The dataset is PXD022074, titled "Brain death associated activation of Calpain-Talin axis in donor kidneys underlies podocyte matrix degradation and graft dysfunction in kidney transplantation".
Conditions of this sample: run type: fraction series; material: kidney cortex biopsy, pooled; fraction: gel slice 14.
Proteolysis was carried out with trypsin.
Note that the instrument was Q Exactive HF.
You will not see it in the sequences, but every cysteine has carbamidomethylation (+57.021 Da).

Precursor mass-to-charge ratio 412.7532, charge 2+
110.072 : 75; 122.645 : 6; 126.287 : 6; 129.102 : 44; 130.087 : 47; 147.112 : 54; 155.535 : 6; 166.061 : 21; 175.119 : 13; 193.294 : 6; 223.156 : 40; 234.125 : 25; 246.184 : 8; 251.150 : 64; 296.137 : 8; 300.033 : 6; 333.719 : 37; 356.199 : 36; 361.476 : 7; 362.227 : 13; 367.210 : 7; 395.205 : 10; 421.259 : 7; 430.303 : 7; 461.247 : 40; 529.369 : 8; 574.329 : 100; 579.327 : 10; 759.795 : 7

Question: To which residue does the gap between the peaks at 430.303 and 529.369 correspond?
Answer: A gap of 99.066 fits valine (V), residue mass 99.068.

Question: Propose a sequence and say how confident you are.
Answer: TGHVIAVK (secure)

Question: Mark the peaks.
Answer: 110.072 = imm. H, 129.102 = y1-H2O, 130.087 = y1-NH3, 147.112 = y1, 246.184 = y2, 296.137 = b3, 333.719 = y6^2, 362.227 = y7^2, 367.210 = a4, 395.205 = b4, 421.259 = int(HVIA), 430.303 = y4, 529.369 = y5, 579.327 = b6

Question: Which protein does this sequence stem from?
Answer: Dual specificity mitogen-activated protein kinase kinase 7 (MAP2K7, O14733), residues 142 to 149.